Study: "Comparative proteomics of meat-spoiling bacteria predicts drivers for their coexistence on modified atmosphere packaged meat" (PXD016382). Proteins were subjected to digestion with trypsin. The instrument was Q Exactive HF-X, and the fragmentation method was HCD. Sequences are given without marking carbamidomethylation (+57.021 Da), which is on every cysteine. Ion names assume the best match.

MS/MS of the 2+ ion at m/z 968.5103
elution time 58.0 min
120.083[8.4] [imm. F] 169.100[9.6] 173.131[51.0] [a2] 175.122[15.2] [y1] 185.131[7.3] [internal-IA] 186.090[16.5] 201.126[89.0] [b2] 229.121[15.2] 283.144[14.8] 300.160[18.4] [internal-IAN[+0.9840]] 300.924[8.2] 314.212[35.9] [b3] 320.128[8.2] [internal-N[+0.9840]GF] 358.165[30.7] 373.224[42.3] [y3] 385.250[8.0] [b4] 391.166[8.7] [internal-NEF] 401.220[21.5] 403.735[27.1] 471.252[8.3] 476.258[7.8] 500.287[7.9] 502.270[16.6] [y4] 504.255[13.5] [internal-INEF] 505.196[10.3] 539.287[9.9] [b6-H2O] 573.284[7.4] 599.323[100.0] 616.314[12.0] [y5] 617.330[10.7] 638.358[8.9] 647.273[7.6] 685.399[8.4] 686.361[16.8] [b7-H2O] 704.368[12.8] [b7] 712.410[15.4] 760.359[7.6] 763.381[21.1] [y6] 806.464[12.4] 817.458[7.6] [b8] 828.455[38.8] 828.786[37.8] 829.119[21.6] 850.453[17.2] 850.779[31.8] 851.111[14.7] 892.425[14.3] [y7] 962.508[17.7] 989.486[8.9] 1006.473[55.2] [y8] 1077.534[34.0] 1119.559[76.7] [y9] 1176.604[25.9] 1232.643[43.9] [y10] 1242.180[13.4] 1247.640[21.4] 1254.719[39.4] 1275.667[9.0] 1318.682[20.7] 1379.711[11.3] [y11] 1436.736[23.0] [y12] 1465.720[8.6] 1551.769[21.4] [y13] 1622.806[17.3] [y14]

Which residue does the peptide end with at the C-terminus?
The residue is arginine (R).

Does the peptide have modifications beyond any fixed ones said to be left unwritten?
Affirmative: deamidation on N5.

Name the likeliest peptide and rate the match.
TVIAN[+0.9840]GFIINEFNEPTR
Posterior probability: 99%

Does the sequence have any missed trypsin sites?
Missed cleavages: none.

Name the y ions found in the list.
y1, y3, y4, y5, y6, y7, y8, y9, y10, y11, y12, y13 and y14.

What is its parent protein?
Dihydroorotase (pyrC, A0A1D2LDK1, Brochothrix thermosphacta), residues 2 to 18.